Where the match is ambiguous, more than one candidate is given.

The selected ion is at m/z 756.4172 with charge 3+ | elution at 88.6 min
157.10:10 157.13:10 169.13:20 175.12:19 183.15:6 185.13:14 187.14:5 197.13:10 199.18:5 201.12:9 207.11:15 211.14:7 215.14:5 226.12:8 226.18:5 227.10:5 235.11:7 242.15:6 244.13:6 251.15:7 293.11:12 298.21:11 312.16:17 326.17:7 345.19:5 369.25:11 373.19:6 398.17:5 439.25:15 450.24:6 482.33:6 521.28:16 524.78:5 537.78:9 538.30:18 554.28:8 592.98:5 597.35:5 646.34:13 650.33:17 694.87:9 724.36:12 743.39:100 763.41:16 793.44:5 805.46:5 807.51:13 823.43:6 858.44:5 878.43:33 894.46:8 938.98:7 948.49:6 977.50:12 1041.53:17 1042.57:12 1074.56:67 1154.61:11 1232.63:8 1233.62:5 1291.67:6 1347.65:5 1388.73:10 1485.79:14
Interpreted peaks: 175.12 y1 | 450.24 y3 | 521.28 y4 | 650.33 y5 | 763.41 y6 | 878.43 y7 | 977.50 y8 | 1074.56 y9 | 537.78 y9++ | 1232.63 y11 | 1347.65 y12 | 185.13 b2 | 298.21 b3 | 369.25 b4 | 482.33 b5 | 597.35 b6 | 157.13 a2 | 312.16 int PVD | 326.17 int IDP | 439.25 int IDPL | 554.28 int PVDLE
Proposed peptides: {"LALAIDPLLDSAPVDLEAFQR": 0.99}
Molecular formula: C103H167N25O32
Monoisotopic mass: 2266.2209 Da
Mass error: +3.9 ppm
Explained intensity: 41%
Cleavages seen: 15 of 20
From protein: Pyridine nucleotide-disulfide oxidoreductase domain-containing protein 2 (PYROXD2, Q3MHH6)
Position in protein: 169-189
Stretches of unproven order: L1-A2, P7-L9, S11-A12, F19-Q20
Likely co-fragmented peptide: GVSFYEVPPHLFAVADTVYR [z=3] - 157.10 b2 | 244.13 b3 | 538.30 y4 | 724.36 y6 | 823.43 y7 | 894.46 y8 | 1041.53 y9 | 1154.61 y10 | 1291.67 y11 | 1388.73 y12

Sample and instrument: The biological source of the sample is Bos taurus. Digestion protease: trypsin. Which instrument? Q Exactive HF.